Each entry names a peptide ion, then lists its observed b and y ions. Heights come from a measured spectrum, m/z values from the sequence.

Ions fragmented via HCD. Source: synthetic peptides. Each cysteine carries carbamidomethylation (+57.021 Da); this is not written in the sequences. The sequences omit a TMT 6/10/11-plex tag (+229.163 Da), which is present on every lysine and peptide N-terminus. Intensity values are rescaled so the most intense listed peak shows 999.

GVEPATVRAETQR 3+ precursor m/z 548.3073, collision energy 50
175.119  599 [y1]
287.192  340 [b1]
303.178  70 [y2]
386.260  549 [b2]
404.225  200 [y3]
430.241  30 [y7 2+]
515.303  999 [b3]
520.309  40 [b8 2+]
533.268  60 [y4]
564.810  100 [y10 2+]
604.305  170 [y5]
612.355  90 [b4]
620.348  40 [b10 2+]
629.331  10 [y11 2+]
683.393  130 [b5]
784.440  50 [b6]

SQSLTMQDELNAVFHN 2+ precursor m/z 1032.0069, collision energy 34
270.120  999 [y2]
417.188  696 [y3]
445.261  177 [b2]
532.293  202 [b3]
645.377  367 [b4]
746.425  405 [b5]
877.465  303 [b6]
1005.524  303 [b7]
1120.551  329 [b8]
1249.593  379 [b9]
1362.677  177 [b10]
1476.720  228 [b11]
1547.757  202 [b12]
1646.826  266 [b13]

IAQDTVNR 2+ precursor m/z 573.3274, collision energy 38
175.119  589 [y1]
289.162  100 [y2]
343.254  450 [b1]
388.230  40 [y3]
414.291  250 [b2]
489.278  999 [y4]
542.350  160 [b3]
604.305  100 [y5]
657.377  979 [b4]
732.363  140 [y6]
758.425  360 [b5]
803.401  509 [y7]
857.493  180 [b6]
971.536  180 [b7]